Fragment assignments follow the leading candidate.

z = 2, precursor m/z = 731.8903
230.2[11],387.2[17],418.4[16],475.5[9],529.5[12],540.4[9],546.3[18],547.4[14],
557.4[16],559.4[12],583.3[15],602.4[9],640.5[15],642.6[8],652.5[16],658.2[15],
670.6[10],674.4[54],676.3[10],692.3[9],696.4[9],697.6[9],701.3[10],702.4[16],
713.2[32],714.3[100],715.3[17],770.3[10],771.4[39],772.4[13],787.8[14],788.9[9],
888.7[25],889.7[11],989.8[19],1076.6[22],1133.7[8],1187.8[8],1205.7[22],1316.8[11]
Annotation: y6 674.4, b7-H2O 771.4, y8 888.7, y10 1076.6, y11 1205.7, y9 989.8, y5 546.3, b3 387.2, y4 418.4, b5-H2O 557.4, y7 787.8, b7-H2O iso1 772.4, a2 230.2, b12 1316.8, y8 iso1 889.7, b6 676.3, y7 iso1 788.9, y11-H2O 1187.8
Top hit: (cam)-SLESTTLQQSALK, 65%; alternatively other, 35%

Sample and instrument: Sample species: Mus musculus. Experimental condition: strain: Neuro2A; material: cells; extract: anti-FLAG immunoprecipitate, SDS-PAGE gel. Protease for the digest: trypsin. Source instrument: LTQ Orbitrap. Fragment masses are of low resolution, good to about 0.5 m/z.